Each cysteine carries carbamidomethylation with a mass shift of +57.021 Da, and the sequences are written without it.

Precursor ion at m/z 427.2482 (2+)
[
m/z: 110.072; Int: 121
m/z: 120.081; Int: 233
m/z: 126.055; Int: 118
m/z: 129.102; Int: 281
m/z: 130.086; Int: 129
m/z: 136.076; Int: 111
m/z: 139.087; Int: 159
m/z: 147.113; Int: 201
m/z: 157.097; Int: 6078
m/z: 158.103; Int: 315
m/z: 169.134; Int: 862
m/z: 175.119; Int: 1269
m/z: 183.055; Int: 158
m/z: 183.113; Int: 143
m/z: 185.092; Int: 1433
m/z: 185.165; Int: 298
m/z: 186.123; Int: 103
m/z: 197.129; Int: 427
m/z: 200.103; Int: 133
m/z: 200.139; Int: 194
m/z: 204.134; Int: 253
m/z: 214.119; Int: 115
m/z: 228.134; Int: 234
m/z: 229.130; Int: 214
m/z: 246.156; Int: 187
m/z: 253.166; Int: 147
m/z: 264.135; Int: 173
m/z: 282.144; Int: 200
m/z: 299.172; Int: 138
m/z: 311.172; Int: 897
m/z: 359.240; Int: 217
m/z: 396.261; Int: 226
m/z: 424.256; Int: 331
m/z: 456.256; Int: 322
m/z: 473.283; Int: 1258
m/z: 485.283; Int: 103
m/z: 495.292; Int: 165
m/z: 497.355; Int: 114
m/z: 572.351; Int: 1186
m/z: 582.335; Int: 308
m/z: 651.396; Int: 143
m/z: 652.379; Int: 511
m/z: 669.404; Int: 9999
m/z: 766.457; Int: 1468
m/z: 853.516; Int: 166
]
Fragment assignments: 175.119 (y1) | 246.156 (y2) | 359.240 (y3) | 473.283 (y4) | 572.351 (y5) | 669.404 (y6) | 766.457 (y7) | 185.092 (b2) | 282.144 (b3) | 229.130 (y2-NH3) | 456.256 (y4-NH3) | 652.379 (y6-NH3) | 264.135 (b3-H2O) | 157.097 (a2) | 169.134 (PV-CO internal) | 186.123 (VN-CO internal) | 197.129 (PV internal) | 200.139 (NL-CO internal) | 214.119 (VN internal) | 228.134 (NL internal) | 299.172 (NLA internal) | 311.172 (PVN internal) | 424.256 (PVNL internal) | 495.292 (PVNLA internal) | 158.103 (a2 M+1)
Peptide matches:
  SPPVNLAR	99%
Theoretical neutral mass: 852.4818 Da | Mass error: +0.1 ppm | Observed mass: 852.482 Da | Stretches of unproven order: none

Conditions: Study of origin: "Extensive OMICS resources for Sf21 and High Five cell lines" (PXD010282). Species listed for the study: Spodoptera frugiperda and Trichoplusia ni. The sample: strain: Sf21; material: cells; extract: tryptic peptides, high pH reversed-phase prefractionated; method: MaxQuant Andromeda peak list, HCD FTMS. Peptides were generated by digestion with trypsin. Fragment peaks have been charge-reduced to 1+ wherever their charge could be determined.